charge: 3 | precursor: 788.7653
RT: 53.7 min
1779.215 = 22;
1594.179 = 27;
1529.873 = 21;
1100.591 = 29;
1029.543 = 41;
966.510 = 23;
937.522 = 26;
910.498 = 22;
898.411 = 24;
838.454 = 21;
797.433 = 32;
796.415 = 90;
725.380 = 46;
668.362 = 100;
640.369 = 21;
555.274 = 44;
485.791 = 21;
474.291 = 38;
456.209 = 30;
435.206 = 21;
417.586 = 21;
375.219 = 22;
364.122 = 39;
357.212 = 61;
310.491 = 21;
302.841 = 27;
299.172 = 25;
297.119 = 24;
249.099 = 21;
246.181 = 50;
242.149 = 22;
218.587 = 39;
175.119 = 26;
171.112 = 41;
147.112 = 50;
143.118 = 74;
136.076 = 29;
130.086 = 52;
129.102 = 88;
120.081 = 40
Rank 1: AVPKDDVLQIGQAGEQQLVEVK (90%)
Mods: none
Formula: C103H174N28O35
Calculated monoisotopic mass: 2363.2696 Da
Precursor error: +1.9 ppm
Neutral mass: 2363.274 Da
Order not shown by the fragments: A1-V2, P3-V7, I10-Q12, G14-L18
Peaks accounted for: y1 (147.112) | y2 (246.181) | y3 (375.219) | y4 (474.291) | y9 (1029.543) | y10 (1100.591) | b2 (171.112) | b7 (725.380) | b8 (838.454) | b9 (966.510) | b13 2+ (668.362) | y1-H2O (129.102) | y1-NH3 (130.086) | y3-H2O (357.212) | a2 (143.118) | int. LQ (242.149) | int. QIG (299.172) | int. PKDD (456.209) | int. PKDDV (555.274)

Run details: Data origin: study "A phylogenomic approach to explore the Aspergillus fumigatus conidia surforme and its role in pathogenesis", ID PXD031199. Sample details: material: conidial surface peptides (trypsin shaving); medium: potato dextrose agar. Digested with trypsin. Tandem mass spectra were obtained on Q Exactive HF.